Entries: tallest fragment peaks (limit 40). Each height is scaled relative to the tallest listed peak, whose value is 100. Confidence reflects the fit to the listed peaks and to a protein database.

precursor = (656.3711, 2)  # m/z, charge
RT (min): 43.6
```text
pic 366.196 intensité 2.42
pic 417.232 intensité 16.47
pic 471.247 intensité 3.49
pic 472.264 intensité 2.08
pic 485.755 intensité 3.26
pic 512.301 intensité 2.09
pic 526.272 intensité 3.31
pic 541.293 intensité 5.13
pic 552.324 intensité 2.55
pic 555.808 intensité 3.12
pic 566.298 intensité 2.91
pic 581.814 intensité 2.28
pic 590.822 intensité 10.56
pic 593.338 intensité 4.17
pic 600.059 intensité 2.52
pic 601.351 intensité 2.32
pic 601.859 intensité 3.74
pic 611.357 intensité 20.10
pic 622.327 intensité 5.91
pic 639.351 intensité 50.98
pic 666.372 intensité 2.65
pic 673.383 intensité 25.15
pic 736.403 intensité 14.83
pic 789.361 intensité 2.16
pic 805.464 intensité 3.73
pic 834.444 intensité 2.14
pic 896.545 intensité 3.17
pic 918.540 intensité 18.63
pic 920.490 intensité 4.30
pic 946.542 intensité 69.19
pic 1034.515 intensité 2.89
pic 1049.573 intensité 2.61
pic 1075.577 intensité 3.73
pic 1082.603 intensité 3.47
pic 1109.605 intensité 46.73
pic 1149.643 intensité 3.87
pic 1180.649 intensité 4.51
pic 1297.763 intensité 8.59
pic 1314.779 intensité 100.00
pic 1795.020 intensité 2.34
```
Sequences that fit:
1. SPRANLPPLYAL | 99%
Modifications: none
Formula: C61H98N16O16
Error: -5.4 ppm
Protein match: 2'-5'-oligoadenylate synthase-like protein (OASL, Q15646)
Observed mass: 1310.728 Da
Order not fixed by the main ion series: S1-N5
Fragment annotation: y3 (366.196) | y6 (673.383) | b5 (526.272) | b6 (639.351) | b7 (736.403) | b8²⁺ (417.232) | b9 (946.542) | b10 (1109.605) | b11 (1180.649) | b11²⁺ (590.822) | y10-NH3²⁺ (555.808) | b6-NH3 (622.327) | b11-H2O²⁺ (581.814) | a6 (611.357) | a9 (918.540) | int PRANL (552.324)

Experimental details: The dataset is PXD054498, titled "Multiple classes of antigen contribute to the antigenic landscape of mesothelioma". Organism: Homo sapiens. Data were acquired on peptides that had not been treated with a protease. Which instrument? Bruker Daltonics timsTOF series.